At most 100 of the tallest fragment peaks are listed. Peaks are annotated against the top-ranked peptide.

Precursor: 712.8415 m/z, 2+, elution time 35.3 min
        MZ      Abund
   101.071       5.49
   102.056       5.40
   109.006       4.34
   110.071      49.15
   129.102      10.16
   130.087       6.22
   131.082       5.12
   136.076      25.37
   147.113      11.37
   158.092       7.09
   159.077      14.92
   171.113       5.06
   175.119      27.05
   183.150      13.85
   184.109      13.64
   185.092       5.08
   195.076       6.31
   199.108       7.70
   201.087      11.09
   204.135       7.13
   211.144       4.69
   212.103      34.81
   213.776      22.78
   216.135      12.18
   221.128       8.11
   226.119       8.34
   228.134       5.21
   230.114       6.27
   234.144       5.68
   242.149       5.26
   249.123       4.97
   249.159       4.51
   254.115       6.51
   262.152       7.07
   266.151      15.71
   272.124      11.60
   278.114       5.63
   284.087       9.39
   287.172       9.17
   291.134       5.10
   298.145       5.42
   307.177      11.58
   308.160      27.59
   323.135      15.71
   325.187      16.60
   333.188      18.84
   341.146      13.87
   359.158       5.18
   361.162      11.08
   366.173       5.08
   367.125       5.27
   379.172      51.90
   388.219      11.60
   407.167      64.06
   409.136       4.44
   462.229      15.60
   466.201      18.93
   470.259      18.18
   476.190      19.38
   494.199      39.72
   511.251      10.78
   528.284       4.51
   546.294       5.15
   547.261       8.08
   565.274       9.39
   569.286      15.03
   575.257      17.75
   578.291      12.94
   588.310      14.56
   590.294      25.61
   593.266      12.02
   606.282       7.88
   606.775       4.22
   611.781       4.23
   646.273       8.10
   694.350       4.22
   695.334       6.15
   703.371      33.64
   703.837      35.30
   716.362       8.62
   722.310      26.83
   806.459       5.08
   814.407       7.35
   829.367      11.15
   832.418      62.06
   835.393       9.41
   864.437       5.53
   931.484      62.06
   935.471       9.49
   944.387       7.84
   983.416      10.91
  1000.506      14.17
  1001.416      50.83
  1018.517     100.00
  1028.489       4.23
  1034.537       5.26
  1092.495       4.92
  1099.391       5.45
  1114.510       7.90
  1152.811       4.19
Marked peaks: 175.119 [y1 +R]; 262.152 [y2 +S]; 333.188 [y3 +A]; 462.229 [y4 +E]; 590.294 [y5 +Q]; 703.371 [y6 +I]; 832.418 [y7 +E]; 931.484 [y8 +V]; 1018.517 [y9 +S]; 578.291 [y10^2 +H]; 407.167 [b4]; 494.199 [b5 +S]; 593.266 [b6 +V]; 722.310 [b7 +E]; 835.393 [b8 +I]; 1092.495 [b10 +QE]; 158.092 [y1-NH3]; 814.407 [y7-H2O]; 1000.506 [y9-H2O]; 569.286 [y10-H2O^2]; 476.190 [b5-H2O]; 575.257 [b6-H2O]; 379.172 [a4]; 466.201 [a5]; 565.274 [a6]; 703.837 [parent-H2O^2]; 131.082 [internal GT-CO]; 159.077 [internal GT]; 201.087 [internal EA]; 242.149 [internal IQ]; 470.259 [internal VEIQ]; 101.071 [imm Q]; 102.056 [imm E]; 110.071 [imm H]
Proposed peptide: [Gln->pyro-Glu]-QGTHSVEIQEASR
Confidence in the match: high
Elemental formula: C58H93N19O23
Calculated monoisotopic mass: 1423.6692 Da
Precursor error: -0.5 ppm
Matched intensity: 56%
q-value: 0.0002
Protein: Retinitis pigmentosa 1-like 1 protein (Rp1l1, Q8CGM2)
Location: 1691-1703
Taxon: Mus musculus
Observed mass: 1423.668 Da
Residues the ladder does not order: Q1-T3

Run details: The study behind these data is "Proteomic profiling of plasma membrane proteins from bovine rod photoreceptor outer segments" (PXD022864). Species listed for the study: Bos taurus and Mus musculus. Conditions of this sample: material: retina serial section; section number: 2. The protease used was trypsin. Note that the data were acquired on Q Exactive HF with HCD fragmentation.